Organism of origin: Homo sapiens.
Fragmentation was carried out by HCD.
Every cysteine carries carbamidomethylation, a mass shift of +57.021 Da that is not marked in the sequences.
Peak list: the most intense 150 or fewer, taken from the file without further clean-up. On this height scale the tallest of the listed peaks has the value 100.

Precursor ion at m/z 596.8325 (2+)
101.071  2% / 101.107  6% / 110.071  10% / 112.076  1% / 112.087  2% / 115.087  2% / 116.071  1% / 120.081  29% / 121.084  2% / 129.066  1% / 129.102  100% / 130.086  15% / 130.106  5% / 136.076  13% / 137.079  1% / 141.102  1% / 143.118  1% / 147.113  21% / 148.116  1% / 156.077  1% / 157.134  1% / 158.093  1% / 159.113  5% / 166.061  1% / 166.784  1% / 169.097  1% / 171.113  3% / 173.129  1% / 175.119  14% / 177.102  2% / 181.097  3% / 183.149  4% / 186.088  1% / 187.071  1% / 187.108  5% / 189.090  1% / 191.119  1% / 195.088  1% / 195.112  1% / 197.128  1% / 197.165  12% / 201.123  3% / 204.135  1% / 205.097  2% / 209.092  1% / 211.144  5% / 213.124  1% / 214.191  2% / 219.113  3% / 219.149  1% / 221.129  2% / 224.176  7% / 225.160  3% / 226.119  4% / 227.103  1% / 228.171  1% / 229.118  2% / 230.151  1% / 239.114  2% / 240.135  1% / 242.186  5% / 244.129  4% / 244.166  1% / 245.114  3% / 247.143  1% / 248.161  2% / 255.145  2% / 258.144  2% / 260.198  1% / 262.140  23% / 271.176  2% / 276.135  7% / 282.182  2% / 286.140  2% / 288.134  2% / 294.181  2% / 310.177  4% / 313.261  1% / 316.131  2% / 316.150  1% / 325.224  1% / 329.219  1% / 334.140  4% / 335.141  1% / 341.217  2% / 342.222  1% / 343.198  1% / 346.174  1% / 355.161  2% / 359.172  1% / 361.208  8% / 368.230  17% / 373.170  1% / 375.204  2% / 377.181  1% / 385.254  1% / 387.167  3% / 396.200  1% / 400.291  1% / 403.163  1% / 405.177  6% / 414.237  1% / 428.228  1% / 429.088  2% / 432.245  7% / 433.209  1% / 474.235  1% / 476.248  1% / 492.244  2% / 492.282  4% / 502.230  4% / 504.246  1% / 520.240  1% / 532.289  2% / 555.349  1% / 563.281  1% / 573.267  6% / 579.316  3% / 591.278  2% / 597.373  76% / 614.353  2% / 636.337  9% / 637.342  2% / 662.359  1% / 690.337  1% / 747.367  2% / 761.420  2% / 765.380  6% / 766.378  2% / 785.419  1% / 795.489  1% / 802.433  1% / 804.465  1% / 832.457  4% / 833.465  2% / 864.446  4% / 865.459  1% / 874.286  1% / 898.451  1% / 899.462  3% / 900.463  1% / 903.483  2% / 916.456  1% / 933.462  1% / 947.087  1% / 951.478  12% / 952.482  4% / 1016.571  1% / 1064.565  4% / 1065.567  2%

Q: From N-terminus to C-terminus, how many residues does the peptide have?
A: A total of 11 residues.

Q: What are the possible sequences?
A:
* KLSVEGFAVDK, probability 0.99

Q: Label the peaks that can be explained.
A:
  101.11 a(1)
  120.08 imm F
  121.08 imm F+i
  129.10 y(1)-18
  130.09 y(1)-17
  130.11 y(1)-18+i
  147.11 y(1)
  148.12 y(1)+i
  214.19 a(2)
  224.18 b(2)-18
  225.16 b(2)-17
  242.19 b(2)
  244.13 y(2)-18
  245.11 y(2)-17
  262.14 y(2)
  276.14 GFA internal
  286.14 VEG internal
  316.13 EGF-18 internal
  316.15 SVE internal
  329.22 b(3)
  334.14 EGF internal
  335.14 EGF internal+i
  343.20 y(3)-18
  361.21 y(3)
  373.17 SVEG internal
  375.20 GFAV internal
  405.18 EGFA internal
  414.24 y(4)-18
  432.25 y(4)
  433.21 VEGF internal
  476.25 y(9)(2+)
  579.32 y(5)
  614.35 b(6)
  636.34 y(6)
  637.34 y(6)+i
  747.37 y(7)-18
  761.42 b(7)
  765.38 y(7)
  766.38 y(7)+i
  804.47 a(8)
  832.46 b(8)
  833.47 b(8)+i
  864.45 y(8)
  933.46 y(9)-18
  951.48 y(9)
  952.48 y(9)+i
  1064.57 y(10)
  1065.57 y(10)+i